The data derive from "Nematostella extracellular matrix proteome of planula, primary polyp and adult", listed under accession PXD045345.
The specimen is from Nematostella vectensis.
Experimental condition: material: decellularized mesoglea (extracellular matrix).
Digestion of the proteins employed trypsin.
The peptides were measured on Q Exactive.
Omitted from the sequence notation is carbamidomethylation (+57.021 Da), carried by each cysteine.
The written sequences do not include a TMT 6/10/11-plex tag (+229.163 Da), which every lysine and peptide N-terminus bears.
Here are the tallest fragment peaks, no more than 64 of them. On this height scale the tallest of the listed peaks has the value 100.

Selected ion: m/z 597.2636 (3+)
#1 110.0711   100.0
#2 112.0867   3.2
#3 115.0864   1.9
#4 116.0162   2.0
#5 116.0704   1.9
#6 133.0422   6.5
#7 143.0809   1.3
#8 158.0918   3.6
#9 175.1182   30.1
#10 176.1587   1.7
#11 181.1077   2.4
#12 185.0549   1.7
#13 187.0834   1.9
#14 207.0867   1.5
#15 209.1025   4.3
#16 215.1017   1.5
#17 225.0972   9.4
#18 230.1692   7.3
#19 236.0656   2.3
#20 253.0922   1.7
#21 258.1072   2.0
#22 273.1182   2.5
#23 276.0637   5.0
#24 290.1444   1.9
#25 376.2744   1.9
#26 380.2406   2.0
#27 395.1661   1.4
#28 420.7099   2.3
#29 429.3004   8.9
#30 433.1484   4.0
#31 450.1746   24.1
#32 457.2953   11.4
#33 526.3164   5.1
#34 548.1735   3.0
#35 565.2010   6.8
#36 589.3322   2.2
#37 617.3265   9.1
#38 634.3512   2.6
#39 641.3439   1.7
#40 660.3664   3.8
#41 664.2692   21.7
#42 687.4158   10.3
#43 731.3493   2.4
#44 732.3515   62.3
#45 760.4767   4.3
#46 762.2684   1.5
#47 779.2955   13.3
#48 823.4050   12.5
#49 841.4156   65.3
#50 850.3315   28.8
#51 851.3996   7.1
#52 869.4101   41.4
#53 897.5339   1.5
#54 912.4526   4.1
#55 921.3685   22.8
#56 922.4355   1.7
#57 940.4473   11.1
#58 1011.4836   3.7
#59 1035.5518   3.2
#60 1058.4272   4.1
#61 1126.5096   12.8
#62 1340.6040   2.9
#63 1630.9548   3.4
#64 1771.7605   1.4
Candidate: NICDHAADVDCDR (almost certain)
Mods: only the fixed ones
Mass error: -1.8 ppm
Matched intensity: 89%
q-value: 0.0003
Neutral mass: 1788.769 Da
What each peak is: 110.0711 imm(H), 112.0867 imm(R-NH3), 115.0864 internal-AA-CO, 133.0422 imm(C(cam)), 143.0809 internal-AA, 158.0918 y1-NH3, 175.1182 y1, 181.1077 internal-HA-CO, 209.1025 internal-HA, 215.1017 internal-DV, 225.0972 internal-DH-CO, 230.1692 whole tag, 253.0922 internal-DH, 258.1072 internal-AAD, 273.1182 y2-NH3, 276.0637 internal-CD, 290.1444 y2, 395.1661 internal-DHAA, 429.3004 a2, 433.1484 y3-NH3, 450.1746 y3, 457.2953 b2, 548.1735 y4-NH3, 565.2010 y4, 589.3322 a3, 617.3265 b3, 664.2692 y5, 732.3515 b4, 762.2684 y6-NH3, 779.2955 y6, 841.4156 a5, 850.3315 y7, 851.3996 b5-H2O, 869.4101 b5, 912.4526 a6, 921.3685 y8, 922.4355 b6-H2O, 940.4473 b6, 1011.4836 b7, 1058.4272 y9, 1126.5096 b8, 1340.6040 b10